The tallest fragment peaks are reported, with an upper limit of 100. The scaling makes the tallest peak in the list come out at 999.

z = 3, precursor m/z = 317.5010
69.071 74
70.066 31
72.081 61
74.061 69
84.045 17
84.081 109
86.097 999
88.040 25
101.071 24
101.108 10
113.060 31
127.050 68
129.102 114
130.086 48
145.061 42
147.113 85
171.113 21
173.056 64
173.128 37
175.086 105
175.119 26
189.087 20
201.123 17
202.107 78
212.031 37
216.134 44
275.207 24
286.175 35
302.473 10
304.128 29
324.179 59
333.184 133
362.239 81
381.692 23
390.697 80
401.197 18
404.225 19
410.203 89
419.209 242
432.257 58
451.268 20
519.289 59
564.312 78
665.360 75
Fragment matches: 147.113 y(1), 74.061 y(1)^2+, 275.207 y(2), 362.239 y(3), 564.312 y(4), 665.360 y(5), 333.184 y(5)^2+, 390.697 y(6)^2+, 419.209 y(7)^2+, 171.113 b(2), 129.102 y(1)-H2O, 130.086 y(1)-NH3, 324.179 y(5)-H2O^2+, 381.692 y(6)-H2O^2+, 410.203 y(7)-H2O^2+, 145.061 internal GD-CO, 173.056 internal GD, 216.134 internal SK, 304.128 internal TW[Oxidation], 84.081 immonium K-NH3, 86.097 immonium L/I, 88.040 immonium D, 101.108 immonium K
Proposed sequence: IGDTW[Oxidation]SKK - 90%
Modifications: oxidation on W5; Theoretical neutral mass: 949.4869 Da; Mass error: -6.0 ppm; Cleavages seen: 7 of 7; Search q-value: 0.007; Protein match: Fibronectin (FN1, P02751); Neutral mass: 949.481 Da; Residues whose order the peaks leave open: none

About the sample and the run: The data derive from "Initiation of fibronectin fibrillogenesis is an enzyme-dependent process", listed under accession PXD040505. Sample: Homo sapiens. enzyme=trypsin. For these spectra the fragmentation method was HCD.